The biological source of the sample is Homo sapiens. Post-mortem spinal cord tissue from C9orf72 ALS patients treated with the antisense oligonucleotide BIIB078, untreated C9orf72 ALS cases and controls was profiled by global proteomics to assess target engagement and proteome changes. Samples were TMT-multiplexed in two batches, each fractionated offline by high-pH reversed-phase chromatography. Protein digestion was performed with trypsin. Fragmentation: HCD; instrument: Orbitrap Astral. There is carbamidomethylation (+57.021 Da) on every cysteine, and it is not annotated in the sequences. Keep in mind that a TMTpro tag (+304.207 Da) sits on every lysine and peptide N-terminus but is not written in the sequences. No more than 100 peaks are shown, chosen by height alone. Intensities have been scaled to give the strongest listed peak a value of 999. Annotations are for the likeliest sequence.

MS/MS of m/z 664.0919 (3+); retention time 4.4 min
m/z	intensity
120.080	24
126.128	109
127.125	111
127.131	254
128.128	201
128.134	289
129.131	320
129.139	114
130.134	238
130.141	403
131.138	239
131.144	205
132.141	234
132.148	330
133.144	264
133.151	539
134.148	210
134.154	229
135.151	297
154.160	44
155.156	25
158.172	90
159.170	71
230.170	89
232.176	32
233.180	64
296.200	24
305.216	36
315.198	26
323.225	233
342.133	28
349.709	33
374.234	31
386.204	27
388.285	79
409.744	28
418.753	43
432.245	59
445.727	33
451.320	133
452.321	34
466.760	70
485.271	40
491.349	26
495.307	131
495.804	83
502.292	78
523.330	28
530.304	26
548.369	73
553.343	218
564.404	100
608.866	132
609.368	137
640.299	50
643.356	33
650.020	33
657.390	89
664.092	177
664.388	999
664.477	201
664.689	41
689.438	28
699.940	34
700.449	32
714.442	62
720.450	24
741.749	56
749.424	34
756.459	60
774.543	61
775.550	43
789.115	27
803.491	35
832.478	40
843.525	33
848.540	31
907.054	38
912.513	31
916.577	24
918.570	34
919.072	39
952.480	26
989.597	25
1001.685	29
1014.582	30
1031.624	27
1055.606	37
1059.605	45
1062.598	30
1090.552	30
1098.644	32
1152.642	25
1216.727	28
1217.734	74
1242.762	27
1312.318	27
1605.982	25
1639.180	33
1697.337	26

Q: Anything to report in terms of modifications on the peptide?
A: None to report.

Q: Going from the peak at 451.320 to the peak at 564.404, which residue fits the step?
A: With a residue mass of 113.084, leucine or isoleucine (L/I) matches the gap of 113.084.

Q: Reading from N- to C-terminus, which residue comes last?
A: Lysine, i.e. K.

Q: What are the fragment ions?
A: tag reporter 133.151 | tag reporter 130.141 | tag reporter 132.148 | tag reporter 129.131 | tag reporter 135.151 | tag reporter 128.134 | tag reporter 133.144 | tag reporter 127.131 | tag reporter 131.138 | tag reporter 130.134 | tag reporter 132.141 | tag reporter 134.154 | tag reporter 134.148 | tag reporter 131.144 | tag reporter 128.128 | precursor^3+ 664.092 | b_5^2+ isotope 609.368 | y_1 451.320 | b_5^2+ 608.866 | b_3^2+ 495.307 | tag reporter 129.139 | tag reporter 127.125 | tag reporter 126.128 | y_2 564.404 | b_6^2+ 657.390 | b_3^2+ isotope 495.804 | y_4 774.543 | y_4 isotope 775.550 | tag ion 305.216 | y_1 isotope 452.321 | y_6 1001.685 | b_5 1216.727 | b_3 989.597

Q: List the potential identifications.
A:
1) KHDLNPLIK (secure)

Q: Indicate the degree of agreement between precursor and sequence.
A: Calculated m/z 664.0925 implies an error of -0.9 ppm.

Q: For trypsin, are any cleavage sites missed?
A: n = 1; after K1.